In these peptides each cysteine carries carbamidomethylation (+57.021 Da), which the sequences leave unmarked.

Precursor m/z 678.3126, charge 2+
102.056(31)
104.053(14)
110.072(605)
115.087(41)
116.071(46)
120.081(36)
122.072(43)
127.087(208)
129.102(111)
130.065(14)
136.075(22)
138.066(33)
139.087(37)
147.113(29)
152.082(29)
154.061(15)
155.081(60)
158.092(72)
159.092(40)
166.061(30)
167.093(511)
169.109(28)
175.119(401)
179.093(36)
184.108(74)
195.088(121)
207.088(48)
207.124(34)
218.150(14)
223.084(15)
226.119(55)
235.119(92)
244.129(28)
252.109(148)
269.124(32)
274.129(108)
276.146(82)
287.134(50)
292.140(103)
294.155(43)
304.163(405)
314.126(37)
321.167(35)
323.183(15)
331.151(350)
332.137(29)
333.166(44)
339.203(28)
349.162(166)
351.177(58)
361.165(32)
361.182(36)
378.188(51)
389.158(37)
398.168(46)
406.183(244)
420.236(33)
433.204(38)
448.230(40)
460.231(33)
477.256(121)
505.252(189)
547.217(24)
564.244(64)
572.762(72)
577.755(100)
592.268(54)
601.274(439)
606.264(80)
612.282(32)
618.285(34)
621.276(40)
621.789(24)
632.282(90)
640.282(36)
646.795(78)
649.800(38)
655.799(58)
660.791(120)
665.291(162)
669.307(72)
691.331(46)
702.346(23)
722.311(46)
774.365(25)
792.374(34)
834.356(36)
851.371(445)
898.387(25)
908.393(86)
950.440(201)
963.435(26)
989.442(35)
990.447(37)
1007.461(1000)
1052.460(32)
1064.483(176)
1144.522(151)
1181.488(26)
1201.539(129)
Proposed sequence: not identified

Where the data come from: The sample under study is from Homo sapiens. Recorded for this sample: strain: HEK293T; material: cells; treatment: paclitaxel (mitotic arrest); time: mitosis; medium: DMEM with 10% fetal bovine serum; extract: anti-FLAG immunoprecipitation, in-gel digest. Protein cleavage by trypsin. Spectra were acquired by HCD fragmentation; the instrument was Q Exactive HF.